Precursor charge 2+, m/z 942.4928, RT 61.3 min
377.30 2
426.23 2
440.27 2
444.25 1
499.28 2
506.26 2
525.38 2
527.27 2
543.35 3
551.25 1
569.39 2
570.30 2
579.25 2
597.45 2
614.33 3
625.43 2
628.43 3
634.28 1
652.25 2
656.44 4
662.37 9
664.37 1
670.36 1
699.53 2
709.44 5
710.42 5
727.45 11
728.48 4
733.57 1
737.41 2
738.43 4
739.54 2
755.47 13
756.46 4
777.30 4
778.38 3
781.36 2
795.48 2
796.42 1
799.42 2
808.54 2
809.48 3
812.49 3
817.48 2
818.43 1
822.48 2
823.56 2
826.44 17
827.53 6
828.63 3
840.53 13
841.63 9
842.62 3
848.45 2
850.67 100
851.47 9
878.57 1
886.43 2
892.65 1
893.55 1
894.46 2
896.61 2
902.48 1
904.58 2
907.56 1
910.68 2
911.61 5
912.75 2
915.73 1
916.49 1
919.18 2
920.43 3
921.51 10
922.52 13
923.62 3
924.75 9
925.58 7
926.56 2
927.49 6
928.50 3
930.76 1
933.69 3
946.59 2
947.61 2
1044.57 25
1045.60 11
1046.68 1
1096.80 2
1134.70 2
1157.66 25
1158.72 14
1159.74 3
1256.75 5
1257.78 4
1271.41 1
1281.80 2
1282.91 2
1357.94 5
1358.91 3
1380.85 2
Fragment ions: 506.26 -> y4; 662.37 -> y6 +GV; 777.30 -> y7 +D; 1044.57 -> y10 +VPA; 1157.66 -> y11 +L; 1256.75 -> y12 +V; 850.67 -> y16²⁺; 628.43 -> b6; 727.45 -> b7 +V; 840.53 -> b8 +L; 927.49 -> y9-H2O; 709.44 -> b7-H2O; 823.56 -> b8-NH3; 921.51 -> b9-H2O; 922.52 -> b9-NH3; 812.49 -> a8; 911.61 -> a9; 933.69 -> precursor-H2O²⁺; 728.48 -> b7 M+1; 778.38 -> y7 M+1; 923.62 -> b9-NH3 M+1; 1045.60 -> y10 M+1; 1158.72 -> y11 M+1; 1257.78 -> y12 M+1
Putative peptide: AIPNMTVLVPADGVETEK
Conf.: 99%
Molecular formula: C82H138N20O28S; Calculated monoisotopic mass: 1882.9710 Da; Cleavages seen: 7 of 17; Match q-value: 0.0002; Protein: Transketolase, pyridine binding subunit (tkt2, Q180V8); Residues: 129-146; Protein's organism: Clostridioides difficile; Residues the ladder does not order: A1-I2, P3-T6, V9-A11, G13-V14, E15-K18

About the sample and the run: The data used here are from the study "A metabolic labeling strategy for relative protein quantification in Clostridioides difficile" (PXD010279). Organism: Clostridioides difficile 630. Sample conditions: strain: 630Δerm; material: cells; extract: cytosolic protein fraction; medium: brain heart infusion (BHI) complex medium; time: late exponential phase; internal standard: 15N-labelled cells grown on 15N-CDCM. Proteins were cut into peptides with trypsin. Spectra were recorded on LTQ Orbitrap Velos using CID fragmentation. Expect fragment mass errors of up to 0.5 m/z.